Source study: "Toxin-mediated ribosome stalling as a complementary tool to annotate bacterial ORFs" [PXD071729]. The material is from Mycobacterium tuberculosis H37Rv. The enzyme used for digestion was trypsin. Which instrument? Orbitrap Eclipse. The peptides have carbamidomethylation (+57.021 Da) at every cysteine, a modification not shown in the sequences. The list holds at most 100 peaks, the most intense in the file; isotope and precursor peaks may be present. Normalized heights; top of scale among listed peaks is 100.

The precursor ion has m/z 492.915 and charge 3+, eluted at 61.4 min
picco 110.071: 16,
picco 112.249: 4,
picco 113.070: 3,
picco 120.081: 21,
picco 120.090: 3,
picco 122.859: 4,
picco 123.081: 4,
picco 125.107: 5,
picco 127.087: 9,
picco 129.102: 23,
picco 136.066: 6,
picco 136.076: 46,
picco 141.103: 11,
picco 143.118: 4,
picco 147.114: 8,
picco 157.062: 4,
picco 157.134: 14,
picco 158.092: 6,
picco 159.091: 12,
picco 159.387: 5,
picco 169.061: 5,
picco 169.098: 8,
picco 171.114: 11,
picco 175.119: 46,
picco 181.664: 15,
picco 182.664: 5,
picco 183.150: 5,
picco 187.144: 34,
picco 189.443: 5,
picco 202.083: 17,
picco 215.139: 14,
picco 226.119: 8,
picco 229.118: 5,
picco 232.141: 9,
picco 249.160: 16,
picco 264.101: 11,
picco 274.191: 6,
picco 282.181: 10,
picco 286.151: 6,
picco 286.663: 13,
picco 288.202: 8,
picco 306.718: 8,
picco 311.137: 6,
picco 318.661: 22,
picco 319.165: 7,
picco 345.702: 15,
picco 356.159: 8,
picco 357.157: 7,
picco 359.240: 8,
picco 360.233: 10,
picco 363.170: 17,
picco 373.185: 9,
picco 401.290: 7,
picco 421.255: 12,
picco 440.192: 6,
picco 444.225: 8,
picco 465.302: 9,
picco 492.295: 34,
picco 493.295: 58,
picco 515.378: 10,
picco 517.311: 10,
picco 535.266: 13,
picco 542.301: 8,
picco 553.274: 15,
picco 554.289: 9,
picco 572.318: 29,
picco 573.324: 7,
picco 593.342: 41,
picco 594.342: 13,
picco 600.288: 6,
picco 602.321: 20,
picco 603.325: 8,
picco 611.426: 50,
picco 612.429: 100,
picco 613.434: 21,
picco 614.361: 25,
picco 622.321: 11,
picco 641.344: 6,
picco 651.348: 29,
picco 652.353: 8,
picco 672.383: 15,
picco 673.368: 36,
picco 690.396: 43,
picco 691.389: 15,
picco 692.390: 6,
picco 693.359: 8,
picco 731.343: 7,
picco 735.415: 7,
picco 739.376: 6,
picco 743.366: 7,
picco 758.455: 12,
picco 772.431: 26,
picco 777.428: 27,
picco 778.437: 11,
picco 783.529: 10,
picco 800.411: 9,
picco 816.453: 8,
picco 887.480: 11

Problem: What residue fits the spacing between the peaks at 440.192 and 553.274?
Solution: Between the peaks lies a gap of 113.082, matching leucine or isoleucine (L/I), for which the residue mass is 113.084.

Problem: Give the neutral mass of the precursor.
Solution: In daltons, 1475.723, from (m/z − 1.00728) × 3.

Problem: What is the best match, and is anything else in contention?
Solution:
1. GGHSTLM[Oxidation]SPTAFVR (very high)

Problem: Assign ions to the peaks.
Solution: 110.071 is imm(H); 120.081 is imm(F); 158.092 is y1-NH3; 175.119 is y1; 274.191 is y2; 345.702 is y6++; 421.255 is y3; 440.192 is b5; 535.266 is b6-H2O; 553.274 is b6; 593.342 is y5; 594.342 is y5 M+1; 672.383 is y6-H2O; 673.368 is y6-NH3; 690.396 is y6; 777.428 is y7; 778.437 is y7 M+1

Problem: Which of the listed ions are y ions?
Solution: y1, y2, y3, y5, y6 and y7.

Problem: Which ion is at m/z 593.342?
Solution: At m/z 593.342: y5, corresponding to the last 5 residues (TAFVR), charge 1+.

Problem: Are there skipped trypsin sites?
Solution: Missed sites: 0.

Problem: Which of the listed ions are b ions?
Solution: b5 and b6.